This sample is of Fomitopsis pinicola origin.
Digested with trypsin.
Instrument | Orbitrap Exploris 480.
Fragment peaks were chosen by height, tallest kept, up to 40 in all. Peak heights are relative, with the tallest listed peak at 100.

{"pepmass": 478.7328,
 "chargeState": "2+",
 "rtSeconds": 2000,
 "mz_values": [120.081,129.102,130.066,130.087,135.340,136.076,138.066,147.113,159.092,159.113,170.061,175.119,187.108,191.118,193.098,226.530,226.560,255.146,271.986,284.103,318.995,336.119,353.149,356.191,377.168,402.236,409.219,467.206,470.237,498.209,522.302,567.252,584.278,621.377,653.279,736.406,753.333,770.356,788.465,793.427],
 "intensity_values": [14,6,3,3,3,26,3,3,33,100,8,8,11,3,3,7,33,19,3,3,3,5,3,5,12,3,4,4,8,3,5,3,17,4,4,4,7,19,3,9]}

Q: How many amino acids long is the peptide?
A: 8 residues long.

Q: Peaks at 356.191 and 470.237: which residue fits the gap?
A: Observed 114.046, residue mass 114.043, matched to asparagine (N).

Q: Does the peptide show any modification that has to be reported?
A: No, none.

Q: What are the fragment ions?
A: 255.146 = y2 +HV, 356.191 = y3 +T, 470.237 = y4 +N, 584.278 = y5 +N, 770.356 = y6 +W, 187.108 = b2 +SV, 567.252 = y5-NH3, 753.333 = y6-NH3, 377.168 = y6-NH3++, 159.113 = a2, 159.092 = immonium W

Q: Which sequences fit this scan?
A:
1. SVWNNTHV | firm, 99%